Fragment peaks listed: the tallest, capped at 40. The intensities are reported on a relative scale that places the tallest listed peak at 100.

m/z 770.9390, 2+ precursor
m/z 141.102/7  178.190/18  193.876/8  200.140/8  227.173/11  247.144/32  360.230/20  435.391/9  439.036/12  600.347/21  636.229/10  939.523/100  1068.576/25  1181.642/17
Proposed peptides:
  VFLLEPELPGSALR, probability 0.90
Modifications: none
Calculated monoisotopic mass: 1539.8661 Da
Share of listed intensity explained: 72%
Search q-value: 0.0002
Protein's organism: Homo sapiens
Measured neutral mass: 1539.863 Da
Specificity: one end was not made by the enzyme
Residues whose order the peaks leave open: V1-F2, P6-L8, P9-R14
Peak annotations:
y9 939.523
b2 247.144
y10 1068.576
y6 600.347
b3 360.230
y11 1181.642

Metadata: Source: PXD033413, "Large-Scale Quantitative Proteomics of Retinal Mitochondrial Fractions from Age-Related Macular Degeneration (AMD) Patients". Sample organism: Homo sapiens. Recorded for this sample: material: retinal pigment epithelium, organelle-enriched fraction; clinical group: no AMD (Minnesota Grading System stage 1). Peptides were produced with trypsin as the protease. Instrument = Orbitrap Fusion Lumos.